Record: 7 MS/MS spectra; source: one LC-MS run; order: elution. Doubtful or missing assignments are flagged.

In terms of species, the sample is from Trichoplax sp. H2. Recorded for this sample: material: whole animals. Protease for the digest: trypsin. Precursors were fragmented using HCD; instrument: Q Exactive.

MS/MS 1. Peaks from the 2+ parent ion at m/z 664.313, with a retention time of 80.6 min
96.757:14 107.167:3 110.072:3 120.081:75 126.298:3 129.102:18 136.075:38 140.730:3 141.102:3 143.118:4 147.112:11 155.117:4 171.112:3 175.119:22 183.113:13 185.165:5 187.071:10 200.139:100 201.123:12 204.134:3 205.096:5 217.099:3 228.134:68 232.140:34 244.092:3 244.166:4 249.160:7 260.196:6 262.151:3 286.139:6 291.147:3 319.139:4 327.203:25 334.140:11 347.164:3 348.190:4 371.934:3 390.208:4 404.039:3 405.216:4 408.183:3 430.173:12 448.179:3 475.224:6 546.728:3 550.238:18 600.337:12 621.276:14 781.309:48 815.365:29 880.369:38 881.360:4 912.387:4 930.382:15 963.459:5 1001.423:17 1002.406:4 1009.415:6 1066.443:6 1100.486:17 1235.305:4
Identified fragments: y1 +R at 175.119, y2 +G at 232.140, y3 +N(+0.98) at 347.164, y4 +Q at 475.224, y8 at 815.365, y8²⁺ at 408.183, y9 +D at 930.382, y10 +A at 1001.423, y11 +V at 1100.486, b2 +NI at 228.134, b3 +V at 327.203, y9-H2O at 912.387, b10-H2O at 963.459, a2 at 200.139, internal VA-CO at 143.118, internal VA at 171.112, internal AD at 187.071, internal DQ at 244.092, internal VAD at 286.139
Best match: NIVADGPADQN(+0.98)GR (99%)

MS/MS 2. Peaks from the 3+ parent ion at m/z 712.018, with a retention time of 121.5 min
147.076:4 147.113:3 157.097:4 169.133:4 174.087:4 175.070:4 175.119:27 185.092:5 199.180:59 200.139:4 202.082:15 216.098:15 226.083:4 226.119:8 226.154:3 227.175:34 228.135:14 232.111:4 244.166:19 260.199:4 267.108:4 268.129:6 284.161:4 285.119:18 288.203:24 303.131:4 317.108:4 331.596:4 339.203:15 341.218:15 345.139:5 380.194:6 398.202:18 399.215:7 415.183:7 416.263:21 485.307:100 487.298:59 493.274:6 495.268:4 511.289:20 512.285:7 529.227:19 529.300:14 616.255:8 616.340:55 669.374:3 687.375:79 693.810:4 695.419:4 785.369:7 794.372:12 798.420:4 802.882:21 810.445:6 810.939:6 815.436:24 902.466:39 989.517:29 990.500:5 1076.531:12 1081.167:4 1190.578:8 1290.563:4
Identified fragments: y1 +R at 175.119, y2 +L at 288.203, y3 +Q at 416.263, y4 +A at 487.298, y5 +E at 616.340, y6 +A at 687.375, y7 +Q at 815.436, y8 +S at 902.466, y10 +SS at 1076.531, y11 +N at 1190.578, y15²⁺ at 802.882, b2 +IL at 227.175, b3 +N at 341.218, b5 +ST at 529.300, y6-H2O at 669.374, y7-H2O²⁺ at 399.215, y15-NH3²⁺ at 794.372, b5-H2O at 511.289, a2 at 199.180, internal SS-CO at 147.076, internal PS-CO at 157.097, internal NS-CO at 174.087, internal SS at 175.070, internal PS at 185.092, internal LN-CO at 200.139, internal NS at 202.082, internal SQ at 216.098, internal LN at 228.135, internal NST-H2O at 285.119, internal NST at 303.131, internal TEN at 345.139, internal PSTE at 415.183, internal PSTEN at 529.227, internal PSTENS at 616.255
Best match: ILNSTPSTENSSSQAEAQLR selected as M+1 (99%)

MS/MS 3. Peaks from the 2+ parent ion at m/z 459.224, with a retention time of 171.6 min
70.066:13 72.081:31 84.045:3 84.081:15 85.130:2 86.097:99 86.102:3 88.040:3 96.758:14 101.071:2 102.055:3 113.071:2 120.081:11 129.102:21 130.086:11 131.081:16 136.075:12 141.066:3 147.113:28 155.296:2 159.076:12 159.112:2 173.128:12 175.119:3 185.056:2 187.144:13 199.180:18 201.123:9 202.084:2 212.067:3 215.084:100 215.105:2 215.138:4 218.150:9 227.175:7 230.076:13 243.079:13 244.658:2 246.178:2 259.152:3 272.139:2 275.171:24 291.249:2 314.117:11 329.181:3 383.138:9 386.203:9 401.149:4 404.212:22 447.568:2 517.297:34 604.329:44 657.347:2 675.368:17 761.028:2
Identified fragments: y1 +K at 147.113, y2 +A at 218.150, y3 +G at 275.171, y4 +E at 404.212, y5 +L at 517.297, y5²⁺ at 259.152, y6 +S at 604.329, y7 +A at 675.368, b2 +C(+39.99)V at 243.079, b3 +A at 314.117, b4 +S at 401.149, y1-H2O at 129.102, y1-NH3 at 130.086, y2-NH3 at 201.123, y4-H2O at 386.203, y7-H2O²⁺ at 329.181, b4-H2O at 383.138, a2 at 215.084, internal AS-CO at 131.081, internal AS-H2O at 141.066, internal AS at 159.076, imm V at 72.081, imm E-H2O at 84.045, imm K-NH3 at 84.081, imm L/I at 86.097, imm E at 102.055
Best match: C(+39.99)VASLEGAK (75%)

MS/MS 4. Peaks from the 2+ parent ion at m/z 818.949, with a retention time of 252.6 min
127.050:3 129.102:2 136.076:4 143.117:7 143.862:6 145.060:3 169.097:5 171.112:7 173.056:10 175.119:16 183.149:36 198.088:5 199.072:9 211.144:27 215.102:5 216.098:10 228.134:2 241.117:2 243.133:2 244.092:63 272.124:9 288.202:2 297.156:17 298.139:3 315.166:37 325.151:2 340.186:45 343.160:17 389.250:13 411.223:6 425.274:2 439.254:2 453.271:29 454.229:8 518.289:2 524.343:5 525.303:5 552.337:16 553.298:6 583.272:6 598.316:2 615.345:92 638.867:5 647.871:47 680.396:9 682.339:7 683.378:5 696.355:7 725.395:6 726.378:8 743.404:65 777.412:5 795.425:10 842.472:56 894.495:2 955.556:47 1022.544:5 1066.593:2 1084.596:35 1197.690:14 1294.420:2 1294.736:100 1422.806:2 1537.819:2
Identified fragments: y1 +R at 175.119, y2 +L at 288.202, y3 +T at 389.250, y4 +E at 518.289, y5 +P at 615.345, y6 +Q at 743.404, y7 +V at 842.472, y8 +L at 955.556, y9 +E at 1084.596, y10 +L at 1197.690, y11 +P at 1294.736, y11²⁺ at 647.871, y13 +GA at 1422.806, y14 +N(+0.98) at 1537.819, b2 +VN(+0.98) at 215.102, b3 +G at 272.124, b4 +A at 343.160, b6 +PL at 553.298, b7 +E at 682.339, b8 +L at 795.425, b9 +V at 894.495, b10 +Q at 1022.544, y5-NH3 at 598.316, y6-H2O at 725.395, y6-NH3 at 726.378, y9-H2O at 1066.593, y11-H2O²⁺ at 638.867, b4-H2O at 325.151, b8-H2O at 777.412, a4 at 315.166, a6 at 525.303, internal N(+0.98)G-CO at 145.060, internal AP at 169.097, internal N(+0.98)G at 173.056, internal PL-CO at 183.149, internal PL at 211.144, internal VQ at 228.134, internal LE at 243.133, internal N(+0.98)GA at 244.092, internal PLE at 340.186, internal APLE at 411.223, internal PLEL at 453.271, internal VQPE at 454.229, internal PLELV at 552.337, internal PLELVQ at 680.396
Best match: VN(+0.98)GAPLELVQPETLR (99%)

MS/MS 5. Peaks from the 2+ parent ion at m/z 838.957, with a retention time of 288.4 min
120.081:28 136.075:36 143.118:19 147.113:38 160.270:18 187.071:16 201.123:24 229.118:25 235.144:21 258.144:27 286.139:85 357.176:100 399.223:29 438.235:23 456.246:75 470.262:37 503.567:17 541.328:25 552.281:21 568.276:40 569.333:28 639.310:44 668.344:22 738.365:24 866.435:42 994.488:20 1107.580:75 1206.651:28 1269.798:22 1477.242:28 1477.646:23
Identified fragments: y1 +K at 147.113, y3 +YQ at 438.235, y4 +N at 552.281, y5 +S at 639.310, y7 +QV at 866.435, y8 +Q at 994.488, y9 +L at 1107.580, y10 +V at 1206.651, b4 at 399.223, b5 +A at 470.262, b6 +V at 569.333, y2-NH3 at 258.144, a2 at 143.118, internal DA at 187.071, internal LD-CO at 201.123, internal LD at 229.118, internal GLD at 286.139, internal GLDA at 357.176, imm Y at 136.075
Best match: IGLDAVLQQVSNYQK selected as M+1 (98%)

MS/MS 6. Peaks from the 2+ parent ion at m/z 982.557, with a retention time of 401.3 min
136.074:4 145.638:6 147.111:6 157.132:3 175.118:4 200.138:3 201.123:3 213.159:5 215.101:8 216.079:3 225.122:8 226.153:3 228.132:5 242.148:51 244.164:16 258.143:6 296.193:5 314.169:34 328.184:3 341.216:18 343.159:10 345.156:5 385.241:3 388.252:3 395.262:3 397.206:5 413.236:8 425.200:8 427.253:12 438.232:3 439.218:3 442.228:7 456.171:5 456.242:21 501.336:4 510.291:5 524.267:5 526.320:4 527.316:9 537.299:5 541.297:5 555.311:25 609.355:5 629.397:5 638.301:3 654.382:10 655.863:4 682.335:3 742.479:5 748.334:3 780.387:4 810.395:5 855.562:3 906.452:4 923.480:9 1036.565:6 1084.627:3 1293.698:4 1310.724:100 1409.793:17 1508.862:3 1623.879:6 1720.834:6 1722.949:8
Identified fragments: y1 +K at 147.111, y3 +IQ at 388.252, y4 +L at 501.336, y5 +Q at 629.397, y6 +L at 742.479, y7 +L at 855.562, y9 +ND at 1084.627, y11 +PE at 1310.724, y11²⁺ at 655.863, y12 +V at 1409.793, y13 +V at 1508.862, y14 +D at 1623.879, y15 +V at 1722.949, b2 +LQ at 242.148, b3 +V at 341.216, b4 +D at 456.242, b5 +V at 555.311, b6 +V at 654.382, y2-NH3 at 258.143, y11-NH3 at 1293.698, b2-NH3 at 225.122, b4-H2O at 438.232, b4-NH3 at 439.218, b5-H2O at 537.299, a5 at 527.316, internal QV-CO at 200.138, internal VD at 215.101, internal QV at 228.132, internal VVP at 296.193, internal VDV at 314.169, internal QVD at 343.159, internal VDVV at 413.236, internal QVDV at 442.228, internal PEND at 456.171, internal PENDLL at 682.335
Best match: LQVDVVPENDLLQLIQK (99%)

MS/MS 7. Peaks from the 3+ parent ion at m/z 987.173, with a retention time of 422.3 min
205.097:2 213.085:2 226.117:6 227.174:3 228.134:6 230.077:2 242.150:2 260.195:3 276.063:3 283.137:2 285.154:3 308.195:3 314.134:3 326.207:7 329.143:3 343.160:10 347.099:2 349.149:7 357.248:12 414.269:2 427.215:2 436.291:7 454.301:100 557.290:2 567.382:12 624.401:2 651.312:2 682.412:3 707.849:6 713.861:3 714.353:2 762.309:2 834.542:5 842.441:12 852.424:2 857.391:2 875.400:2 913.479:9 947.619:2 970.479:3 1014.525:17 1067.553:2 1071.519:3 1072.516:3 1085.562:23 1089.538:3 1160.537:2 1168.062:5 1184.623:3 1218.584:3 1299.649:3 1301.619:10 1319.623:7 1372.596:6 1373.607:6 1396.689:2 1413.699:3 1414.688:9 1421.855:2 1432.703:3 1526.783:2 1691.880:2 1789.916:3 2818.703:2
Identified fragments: y2 +LK at 260.195, y3 +P at 357.248, y4 +P at 454.301, y5 +L at 567.382, y6 +D at 682.412, y7 +C(+57.02) at 842.441, y8 +A at 913.479, y9 +T at 1014.525, y10 +A at 1085.562, y11 +V at 1184.623, y12 +D at 1299.649, y13 +N at 1413.699, y14 +L at 1526.783, b2 +GF at 205.097, b4 +GS at 349.149, b9 at 875.400, b11 +LT at 1089.538, b12 +E at 1218.584, b13 +T at 1319.623, b14 +I at 1432.703, y4-H2O at 436.291, y10-H2O at 1067.553, y13-NH3 at 1396.689, b9-H2O at 857.391, b10-H2O at 970.479, b11-H2O at 1071.519, b11-NH3 at 1072.516, b13-H2O at 1301.619, b14-H2O at 1414.688, internal PQ at 226.117, internal LL at 227.174, internal LN at 228.134, internal ND at 230.077, internal C(+57.02)D at 276.063, internal PQG at 283.137, internal LPP at 308.195, internal NDV at 329.143, internal LND at 343.160, internal AC(+57.02)D at 347.099
Best match: GFGSPQGMLLTETILNDVATAC(+57.02)DLPPLK selected as M+1 (98%)